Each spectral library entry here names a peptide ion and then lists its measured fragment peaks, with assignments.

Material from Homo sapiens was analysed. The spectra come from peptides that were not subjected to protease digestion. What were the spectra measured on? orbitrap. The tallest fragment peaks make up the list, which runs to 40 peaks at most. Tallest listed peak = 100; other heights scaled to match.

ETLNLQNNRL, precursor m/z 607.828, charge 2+
110.07;31 | 120.08;34 | 129.10;31 | 133.09;12 | 136.08;23 |
140.07;21 | 175.12;10 | 183.11;10 | 184.07;40 | 185.09;19 |
187.14;13 | 195.08;18 | 200.14;11 = LN-CO internal | 201.12;11 | 203.10;20 = a2 |
213.09;35 = b2-H2O | 228.13;22 = LN internal | 229.12;8 | 231.10;21 = b2 | 280.17;9 |
308.16;10 | 315.15;9 | 326.17;12 = b3-H2O | 395.19;16 | 402.25;9 = y3 |
499.26;9 = y4-NH3 | 516.29;43 = y4 | 531.26;13 | 626.34;8 | 627.32;19 = y5-NH3 |
644.35;91 = y5 | 757.43;65 = y6 | 758.39;12 | 767.42;15 | 837.42;10 |
854.45;23 = y7-NH3 | 871.47;100 = y7 | 882.44;17 | 967.54;9 = y8-NH3 | 984.56;36 = y8
ID confidence: 0.99

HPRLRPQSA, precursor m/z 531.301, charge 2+
110.07;46 = H immonium | 115.09;3 | 129.10;13 | 173.09;2 | 175.12;4 |
177.09;3 = y2 | 183.15;3 | 226.12;3 | 235.12;6 = b2 | 239.15;2 |
295.95;2 | 312.95;3 | 368.98;2 | 402.20;3 = y4 | 522.29;5 = parent-H2O++ |
618.38;4 | 626.92;6 | 634.32;3 | 643.38;3 = b5-NH3 | 671.38;7 = y6 |
703.43;3 | 721.33;4 | 785.46;3 | 810.46;4 = y7-NH3 | 827.48;3 = y7 |
836.48;2 | 840.50;5 | 853.50;3 | 868.49;5 = b7-NH3 | 882.52;7 |
890.48;4 | 907.51;38 = y8-NH3 | 924.54;22 = y8 | 955.52;5 = b8-NH3 | 974.54;11 |
990.56;34 | 1026.56;9 | 1042.64;3 | 1044.57;21 | 1061.60;100 = parent
ID confidence: 0.99

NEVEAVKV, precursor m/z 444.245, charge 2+
72.08;54 = V immonium | 83.10;10 | 83.67;16 | 83.68;49 | 87.06;18 = a1 |
88.04;33 | 90.23;8 | 102.06;10 = E immonium | 103.04;21 | 129.10;100 |
130.72;10 | 130.74;11 | 130.74;25 | 130.75;36 | 130.76;46 |
137.36;9 | 171.08;9 | 199.07;14 | 210.02;14 | 211.30;8 |
216.10;50 = a2 | 226.08;30 = b2-H2O | 228.17;12 = y2-H2O | 235.11;25 | 244.09;62 = b2 |
246.18;84 = y2 | 288.56;9 | 293.21;8 | 298.14;9 | 300.16;33 = VEA internal |
318.91;8 | 345.25;19 = y3 | 359.03;17 | 427.22;12 | 522.97;12 |
527.32;20 = y5-H2O | 542.26;9 | 545.33;42 = y5 | 659.76;11 | 815.35;13
ID confidence: 0.98

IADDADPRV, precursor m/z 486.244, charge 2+
70.07;3 = P immonium | 72.08;26 = V immonium | 74.06;7 | 83.68;10 | 84.08;4 |
86.10;83 = L/I immonium | 102.06;3 | 105.17;2 | 110.07;6 | 118.09;3 = y1 |
129.10;7 | 130.73;6 | 130.74;15 | 130.75;8 | 136.08;3 |
140.07;2 | 157.13;20 = a2 | 171.15;8 | 185.13;14 = b2 | 186.09;3 |
203.10;19 | 205.12;3 | 231.10;10 | 254.16;4 = PR internal | 272.17;4 |
352.20;9 | 371.24;100 = y3 | 384.66;4 | 417.13;3 = DDAD internal | 423.24;2 |
429.67;6 | 468.24;3 | 528.24;4 | 557.30;5 = y5 | 672.33;3 = y6 |
787.36;14 = y7 | 840.31;17 | 857.33;35 | 858.40;5 = y8 | 970.42;25
ID confidence: 0.99